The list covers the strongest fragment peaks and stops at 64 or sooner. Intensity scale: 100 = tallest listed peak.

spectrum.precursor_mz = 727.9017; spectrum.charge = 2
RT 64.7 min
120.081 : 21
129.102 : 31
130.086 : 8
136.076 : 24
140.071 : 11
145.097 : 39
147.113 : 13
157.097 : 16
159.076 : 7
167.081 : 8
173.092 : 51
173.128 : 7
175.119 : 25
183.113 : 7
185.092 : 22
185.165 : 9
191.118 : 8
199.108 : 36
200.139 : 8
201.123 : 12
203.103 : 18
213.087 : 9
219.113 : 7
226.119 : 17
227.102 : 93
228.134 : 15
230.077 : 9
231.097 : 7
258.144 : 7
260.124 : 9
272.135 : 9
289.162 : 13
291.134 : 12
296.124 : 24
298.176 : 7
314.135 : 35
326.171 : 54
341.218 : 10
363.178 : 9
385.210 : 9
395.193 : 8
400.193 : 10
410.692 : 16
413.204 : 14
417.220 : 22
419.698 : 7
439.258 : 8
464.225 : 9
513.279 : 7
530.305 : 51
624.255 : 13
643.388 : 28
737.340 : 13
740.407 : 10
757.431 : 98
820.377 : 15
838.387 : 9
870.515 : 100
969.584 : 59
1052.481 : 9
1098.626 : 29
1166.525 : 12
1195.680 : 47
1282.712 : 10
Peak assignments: y(1) (175.119) | y(2) (289.162) | y(3) (417.220) | y(4) (530.305) | y(5) (643.388) | y(6) (757.431) | y(7) (870.515) | y(8) (969.584) | y(9) (1098.626) | y(10) (1195.680) | y(11) (1282.712) | b(2) (173.092) | b(3) (260.124) | y(2)-NH3 (272.135) | y(3)-NH3 (400.193) | y(4)-NH3 (513.279) | y(6)-NH3 (740.407) | a(2) (145.097) | int. SP-CO (157.097) | int. AS (159.076) | int. SP-H2O (167.081) | int. SP (185.092) | int. PE-CO (199.108) | int. IN-CO (200.139) | int. PE (227.102) | int. IN (228.134) | int. SPE-H2O (296.124) | int. SPE (314.135) | int. PEV (326.171) | int. INI (341.218) | int. SPEV (413.204) | int. PEVI (439.258)
Plausible peptides:
#1 TASPEVINIIQNR | 99%
PTMs: none | Monoisotopic mass: 1453.7889 Da | Mass error: -0.0 ppm | Matched intensity: 72% | Bond coverage: 11 of 12 | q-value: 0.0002 | Species: Treponema denticola | Measured neutral mass: 1453.789 Da | Order not shown by the fragments: T1-A2

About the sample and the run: The sample was sourced from Treponema denticola ATCC 35405. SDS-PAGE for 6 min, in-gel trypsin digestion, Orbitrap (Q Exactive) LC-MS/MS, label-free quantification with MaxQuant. Recorded for this sample: strain: ATCC 35405. Digested with trypsin. Data were collected on Q Exactive.